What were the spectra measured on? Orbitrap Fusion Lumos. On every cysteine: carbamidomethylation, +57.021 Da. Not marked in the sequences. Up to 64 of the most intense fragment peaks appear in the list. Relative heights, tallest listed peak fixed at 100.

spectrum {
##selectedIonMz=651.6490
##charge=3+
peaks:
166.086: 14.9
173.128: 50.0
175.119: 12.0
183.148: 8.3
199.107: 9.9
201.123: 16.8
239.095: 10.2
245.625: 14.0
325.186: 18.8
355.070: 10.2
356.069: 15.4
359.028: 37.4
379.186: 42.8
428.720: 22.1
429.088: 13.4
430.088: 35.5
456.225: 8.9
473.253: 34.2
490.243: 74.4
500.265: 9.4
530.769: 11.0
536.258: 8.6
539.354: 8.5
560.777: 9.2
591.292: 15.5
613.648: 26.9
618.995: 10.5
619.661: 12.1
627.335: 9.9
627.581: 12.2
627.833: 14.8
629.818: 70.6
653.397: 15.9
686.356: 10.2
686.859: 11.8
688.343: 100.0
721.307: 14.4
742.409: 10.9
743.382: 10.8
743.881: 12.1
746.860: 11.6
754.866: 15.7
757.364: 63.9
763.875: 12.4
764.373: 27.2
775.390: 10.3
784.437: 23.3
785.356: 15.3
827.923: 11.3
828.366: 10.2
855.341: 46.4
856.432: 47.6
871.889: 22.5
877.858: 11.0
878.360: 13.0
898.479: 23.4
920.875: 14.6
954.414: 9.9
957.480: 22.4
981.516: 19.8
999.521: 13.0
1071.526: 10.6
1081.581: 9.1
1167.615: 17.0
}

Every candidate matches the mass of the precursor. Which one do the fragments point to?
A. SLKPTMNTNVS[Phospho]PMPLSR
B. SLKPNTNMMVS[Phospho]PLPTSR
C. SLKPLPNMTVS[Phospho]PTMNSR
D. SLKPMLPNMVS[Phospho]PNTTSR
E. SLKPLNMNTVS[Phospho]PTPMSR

SLKPLNMNTVS[Phospho]PTPMSR, candidate E.

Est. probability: 99%
Fragment ions: 173.128 [a2] | 175.119 [y1] | 199.107 [PT internal] | 201.123 [b2] | 245.625 [y4²⁺] | 325.186 [PLN internal] | 379.186 [y7-H3PO4²⁺] | 428.720 [y8-H3PO4²⁺] | 456.225 [PLNM internal] | 490.243 [y4] | 500.265 [b9²⁺] | 539.354 [b5] | 591.292 [y5] | 618.995 [parent-H3PO4³⁺] | 653.397 [b6] | 688.343 [y6] | 757.364 [y7-H3PO4] | 763.875 [y14-H3PO4²⁺] | 784.437 [b7] | 827.923 [y15-H3PO4²⁺] | 855.341 [y7] | 856.432 [y8-H3PO4] | 898.479 [b8] | 954.414 [y8] | 957.480 [y9-H3PO4] | 981.516 [b9-H2O] | 999.521 [b9] | 1071.526 [y10-H3PO4] | 1167.615 [b11-H3PO4]